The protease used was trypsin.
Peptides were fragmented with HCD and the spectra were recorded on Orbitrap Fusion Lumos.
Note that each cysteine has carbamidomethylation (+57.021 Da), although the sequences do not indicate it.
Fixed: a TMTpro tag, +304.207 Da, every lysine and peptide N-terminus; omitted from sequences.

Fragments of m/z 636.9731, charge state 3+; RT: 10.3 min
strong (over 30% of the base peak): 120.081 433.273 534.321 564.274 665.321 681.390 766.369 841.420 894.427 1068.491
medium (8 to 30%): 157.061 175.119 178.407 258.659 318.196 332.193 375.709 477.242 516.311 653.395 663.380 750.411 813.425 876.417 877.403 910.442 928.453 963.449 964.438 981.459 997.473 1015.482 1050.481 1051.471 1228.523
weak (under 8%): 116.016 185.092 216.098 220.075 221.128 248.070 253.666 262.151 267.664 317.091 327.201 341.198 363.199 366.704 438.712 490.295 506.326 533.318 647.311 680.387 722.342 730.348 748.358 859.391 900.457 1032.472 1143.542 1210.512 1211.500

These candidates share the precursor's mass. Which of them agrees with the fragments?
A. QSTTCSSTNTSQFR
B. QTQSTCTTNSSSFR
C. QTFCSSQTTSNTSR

QTFCSSQTTSNTSR (C).

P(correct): 99%
Peaks accounted for:
175.119,y1
262.151,y2
363.199,y3
477.242,y4
564.274,y5
665.321,y6
766.369,y7
894.427,y8
981.459,y9
1068.491,y10
1228.523,y11
433.273,b1
534.321,b2
681.390,b3
841.420,b4
928.453,b5
1015.482,b6
1143.542,b7
647.311,y6-H2O
748.358,y7-H2O
876.417,y8-H2O
877.403,y8-NH3
438.712,y8-H2O++
963.449,y9-H2O
964.438,y9-NH3
1050.481,y10-H2O
1051.471,y10-NH3
1210.512,y11-H2O
1211.500,y11-NH3
516.311,b2-H2O
663.380,b3-H2O
910.442,b5-H2O
997.473,b6-H2O
506.326,a2
653.395,a3
813.425,a4
900.457,a5
216.098,int. SQ
220.075,int. CS-CO
248.070,int. CS
120.081,immonium F